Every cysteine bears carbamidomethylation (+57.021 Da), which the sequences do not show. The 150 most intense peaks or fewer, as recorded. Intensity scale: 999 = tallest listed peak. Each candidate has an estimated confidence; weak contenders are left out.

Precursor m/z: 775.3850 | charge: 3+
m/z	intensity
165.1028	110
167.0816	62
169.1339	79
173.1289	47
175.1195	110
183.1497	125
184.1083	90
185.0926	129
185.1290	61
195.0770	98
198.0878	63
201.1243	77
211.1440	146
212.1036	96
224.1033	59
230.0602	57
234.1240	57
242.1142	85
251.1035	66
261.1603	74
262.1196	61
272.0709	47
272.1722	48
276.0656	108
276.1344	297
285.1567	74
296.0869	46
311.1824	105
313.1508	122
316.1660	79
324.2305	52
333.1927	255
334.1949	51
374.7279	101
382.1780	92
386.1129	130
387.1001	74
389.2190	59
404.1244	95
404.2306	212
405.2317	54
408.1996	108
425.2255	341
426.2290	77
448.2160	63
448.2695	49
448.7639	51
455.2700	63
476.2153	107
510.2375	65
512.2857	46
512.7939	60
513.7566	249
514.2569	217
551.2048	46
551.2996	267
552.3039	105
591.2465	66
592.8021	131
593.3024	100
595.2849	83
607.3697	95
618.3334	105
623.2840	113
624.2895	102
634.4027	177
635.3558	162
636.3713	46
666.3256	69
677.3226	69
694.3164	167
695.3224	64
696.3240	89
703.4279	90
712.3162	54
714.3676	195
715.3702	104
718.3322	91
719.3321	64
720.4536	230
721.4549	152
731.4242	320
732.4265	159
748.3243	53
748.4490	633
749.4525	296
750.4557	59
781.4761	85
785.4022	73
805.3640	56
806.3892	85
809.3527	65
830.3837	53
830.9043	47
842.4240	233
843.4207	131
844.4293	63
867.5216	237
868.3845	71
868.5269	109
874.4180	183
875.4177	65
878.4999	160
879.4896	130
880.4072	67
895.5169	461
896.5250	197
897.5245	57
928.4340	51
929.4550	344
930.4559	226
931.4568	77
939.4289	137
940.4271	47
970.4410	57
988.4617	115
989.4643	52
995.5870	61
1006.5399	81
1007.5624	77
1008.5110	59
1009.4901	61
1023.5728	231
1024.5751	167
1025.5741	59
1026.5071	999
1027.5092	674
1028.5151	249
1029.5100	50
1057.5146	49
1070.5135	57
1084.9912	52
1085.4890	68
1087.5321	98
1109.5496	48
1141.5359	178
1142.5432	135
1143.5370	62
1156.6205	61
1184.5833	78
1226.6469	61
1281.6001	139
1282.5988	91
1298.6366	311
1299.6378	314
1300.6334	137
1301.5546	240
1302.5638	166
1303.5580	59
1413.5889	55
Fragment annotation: 333.1927 (y2 +WK) | 404.2306 (y3 +A) | 551.2996 (y4 +F) | 714.3676 (y5 +Y) | 785.4022 (y6 +A) | 842.4240 (y7 +G) | 929.4550 (y8 +S) | 1026.5071 (y9 +P) | 513.7566 (y9++) | 1141.5359 (y10 +D) | 1301.5546 (y11 +C) | 212.1036 (b2 +NP) | 425.2255 (b4 +GR) | 748.4490 (b7 +PLL) | 374.7279 (b7++) | 895.5169 (b8 +F) | 1023.5728 (b9 +Q) | 1298.6366 (b11 +CD) | 316.1660 (y2-NH3) | 1009.4901 (y9-NH3) | 195.0770 (b2-NH3) | 408.1996 (b4-NH3) | 618.3334 (b6-NH3) | 731.4242 (b7-NH3) | 1281.6001 (b11-NH3) | 184.1083 (a2) | 720.4536 (a7) | 867.5216 (a8) | 995.5870 (a9) | 167.0816 (internal PS-H2O) | 183.1497 (internal PL-CO) | 185.0926 (internal PS) | 211.1440 (internal PL) | 224.1033 (internal PSG-H2O) | 242.1142 (internal PSG) | 261.1603 (internal LF) | 276.0656 (internal CD) | 276.1344 (internal FQ) | 311.1824 (internal PGR) | 313.1508 (internal PSGA) | 324.2305 (internal PLL) | 382.1780 (internal AYF) | 389.2190 (internal LFQ) | 404.1244 (internal QCD) | 476.2153 (internal PSGAY) | 623.2840 (internal PSGAYF) | 634.4027 (internal PGRPLL) | 334.1949 (y2 M+1) | 405.2317 (y3 M+1) | 426.2290 (b4 M+1) | 514.2569 (y9++ M+1) | 552.3039 (y4 M+1) | 715.3702 (y5 M+1) | 721.4549 (a7 M+1) | 732.4265 (b7-NH3 M+1) | 749.4525 (b7 M+1) | 750.4557 (b7 M+2) | 843.4207 (y7 M+1) | 844.4293 (y7 M+2) | 868.5269 (a8 M+1) | 896.5250 (b8 M+1) | 897.5245 (b8 M+2) | 930.4559 (y8 M+1) | 931.4568 (y8 M+2) | 1024.5751 (b9 M+1) | 1025.5741 (b9 M+2) | 1027.5092 (y9 M+1) | 1028.5151 (y9 M+2) | 1029.5100 (y9 M+3) | 1142.5432 (y10 M+1) | 1143.5370 (y10 M+2) | 1282.5988 (b11-NH3 M+1) | 1299.6378 (b11 M+1) | 1300.6334 (b11 M+2) | 1302.5638 (y11 M+1) | 1303.5580 (y11 M+2)
Leading candidate: NPGRPLLFQCDPSGAYFAWK, probability 0.99
PTMs: only the fixed ones; Formula: C108H154N28O28S; Theoretical neutral mass: 2323.1208 Da; Precursor error: +5.3 ppm; Bonds covered: 14 of 19; Measured neutral mass: 2323.133 Da; Residues the ladder does not order: N1-P2, G3-R4, P5-L7, W19-K20

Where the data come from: Enzymatic digestion was performed using trypsin. The technique used to fragment the peptides was HCD.